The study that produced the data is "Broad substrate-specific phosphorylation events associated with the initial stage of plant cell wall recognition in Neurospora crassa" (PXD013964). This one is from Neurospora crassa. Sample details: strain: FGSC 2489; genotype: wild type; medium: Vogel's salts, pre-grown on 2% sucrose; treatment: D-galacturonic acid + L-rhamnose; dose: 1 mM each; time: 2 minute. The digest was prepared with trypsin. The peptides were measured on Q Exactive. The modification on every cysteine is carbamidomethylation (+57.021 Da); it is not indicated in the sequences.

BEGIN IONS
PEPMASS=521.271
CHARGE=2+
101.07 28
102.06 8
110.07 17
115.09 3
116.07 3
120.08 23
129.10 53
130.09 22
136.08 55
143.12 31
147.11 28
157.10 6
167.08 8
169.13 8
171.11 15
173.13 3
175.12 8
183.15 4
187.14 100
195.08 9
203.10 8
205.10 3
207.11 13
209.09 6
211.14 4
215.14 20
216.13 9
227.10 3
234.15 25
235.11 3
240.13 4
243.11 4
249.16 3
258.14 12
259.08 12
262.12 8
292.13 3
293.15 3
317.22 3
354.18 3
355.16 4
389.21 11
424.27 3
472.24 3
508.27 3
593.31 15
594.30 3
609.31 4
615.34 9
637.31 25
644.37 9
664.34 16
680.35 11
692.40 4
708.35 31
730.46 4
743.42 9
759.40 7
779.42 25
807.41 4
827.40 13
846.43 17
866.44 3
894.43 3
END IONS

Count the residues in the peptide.
Number of residues: 9.

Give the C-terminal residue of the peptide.
The residue is lysine (K).

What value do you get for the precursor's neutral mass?
1040.527 Da, where the mass equals 2 times (m/z − 1.00728).

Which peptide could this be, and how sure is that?
TLYAGFNQK, probability 0.99

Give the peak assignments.
| m/z | ion |
|---|---|
| 101.07 | imm(Q) |
| 120.08 | imm(F) |
| 129.10 | y1-H2O |
| 130.09 | y1-NH3 |
| 136.08 | imm(Y) |
| 147.11 | y1 |
| 187.14 | a2 |
| 215.14 | b2 |
| 258.14 | y2-NH3 |
| 292.13 | YAG internal |
| 389.21 | y3 |
| 593.31 | y5 |
| 664.34 | y6 |
| 827.40 | y7 |

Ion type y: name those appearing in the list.
y1, y3, y5, y6 and y7.